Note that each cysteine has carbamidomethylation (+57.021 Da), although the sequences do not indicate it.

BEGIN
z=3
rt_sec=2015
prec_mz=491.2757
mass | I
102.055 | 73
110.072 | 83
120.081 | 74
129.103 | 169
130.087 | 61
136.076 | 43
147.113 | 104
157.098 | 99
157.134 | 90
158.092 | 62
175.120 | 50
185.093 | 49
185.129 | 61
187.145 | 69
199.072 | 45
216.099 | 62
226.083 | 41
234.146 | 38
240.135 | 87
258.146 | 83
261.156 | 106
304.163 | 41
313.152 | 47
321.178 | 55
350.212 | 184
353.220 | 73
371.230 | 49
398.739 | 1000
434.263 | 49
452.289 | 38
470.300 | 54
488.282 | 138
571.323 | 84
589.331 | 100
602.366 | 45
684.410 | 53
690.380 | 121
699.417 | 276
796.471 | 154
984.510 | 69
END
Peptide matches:
1. VGVTLPSGATTGAVNK: 0.90
Modified residues: none
Mass error: +0.7 ppm
Explained intensity: 35%
Measured neutral mass: 1470.805 Da
Order not fixed by the main ion series: V1-G2, V3-L5, P6-A9, G12-V14
Fragment matches:
mz,ion
129.103,a(2)
488.282,y(5)
690.380,y(7)
261.156,y(2)
147.113,y(1)
589.331,y(6)
157.098,b(2)
240.135,internal GVT-H2O
571.323,y(6)-H2O
258.146,internal GVT
984.510,y(11)-H2O
216.099,internal SGA
130.087,y(1)-NH3
470.300,b(5)
371.230,internal GVTL
313.152,internal PSGA
452.289,b(5)-H2O

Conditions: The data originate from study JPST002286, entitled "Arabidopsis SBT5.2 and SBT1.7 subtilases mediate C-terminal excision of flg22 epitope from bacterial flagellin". Sample details: organism: Arabidopsis thaliana; strain: Columbia; material: submerged culture medium; genotype: wild type; medium: B5 liquid medium with 1% sucrose; extract: Lys-C/trypsin digest. enzyme=trypsin. Data were collected with HCD fragmentation on Q Exactive.